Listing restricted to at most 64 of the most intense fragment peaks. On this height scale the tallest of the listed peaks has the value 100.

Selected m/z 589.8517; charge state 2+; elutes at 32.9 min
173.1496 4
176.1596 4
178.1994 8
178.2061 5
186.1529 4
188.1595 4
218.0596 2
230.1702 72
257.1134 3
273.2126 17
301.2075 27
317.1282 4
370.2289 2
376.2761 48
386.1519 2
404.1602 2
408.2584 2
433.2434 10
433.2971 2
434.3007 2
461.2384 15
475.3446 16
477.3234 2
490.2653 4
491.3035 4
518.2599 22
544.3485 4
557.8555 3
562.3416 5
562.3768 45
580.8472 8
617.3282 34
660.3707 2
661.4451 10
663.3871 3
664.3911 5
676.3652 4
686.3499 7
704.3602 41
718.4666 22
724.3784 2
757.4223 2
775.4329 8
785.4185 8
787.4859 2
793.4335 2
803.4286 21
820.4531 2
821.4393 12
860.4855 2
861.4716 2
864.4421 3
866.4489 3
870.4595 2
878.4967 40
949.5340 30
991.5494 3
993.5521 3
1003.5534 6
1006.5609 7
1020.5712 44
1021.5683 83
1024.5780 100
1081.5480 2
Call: [TMT6plex]-AC[Carbamidomethyl]GVSVK[TMT6plex] (0.99)
Molecular formula: C45[13C]8H93N11[15N]2O14S
Theoretical neutral mass: 1177.6895 Da
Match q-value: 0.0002
Protein: All-trans-retinol 13,14-reductase (Retsat, Q64FW2)
Residues: 330-336
Species: Mus musculus
Peak labels: 376.2761 (y1), 475.3446 (y2), 562.3768 (y3), 661.4451 (y4), 718.4666 (y5), 878.4967 (y6), 301.2075 (b1), 461.2384 (b2), 518.2599 (b3), 617.3282 (b4), 704.3602 (b5), 803.4286 (b6), 860.4855 (y6-18), 861.4716 (y6-17), 686.3499 (b5-18), 785.4185 (b6-18), 273.2126 (a1), 433.2434 (a2), 490.2653 (a3), 676.3652 (a5), 775.4329 (a6), 580.8472 (p-18^2+), 218.0596 (int. C[Carbamidomethyl]G), 317.1282 (int. C[Carbamidomethyl]GV), 404.1602 (int. C[Carbamidomethyl]GVS), 230.1702 (intact tag)

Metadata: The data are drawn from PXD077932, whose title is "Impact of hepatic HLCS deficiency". The origin of the sample is Mus musculus. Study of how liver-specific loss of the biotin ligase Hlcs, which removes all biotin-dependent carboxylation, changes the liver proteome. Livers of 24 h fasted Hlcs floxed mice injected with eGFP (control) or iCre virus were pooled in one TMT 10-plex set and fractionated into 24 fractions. Sample conditions: run type: fraction series; material: liver; genotype: Hlcs floxed; time: 24 h fasted; tmt mix: eGFP-injected control and iCre-injected Hlcs liver knockout; fraction: 6. Protein digestion was performed with trypsin. Spectra from Orbitrap Fusion Lumos, fragmentation method HCD.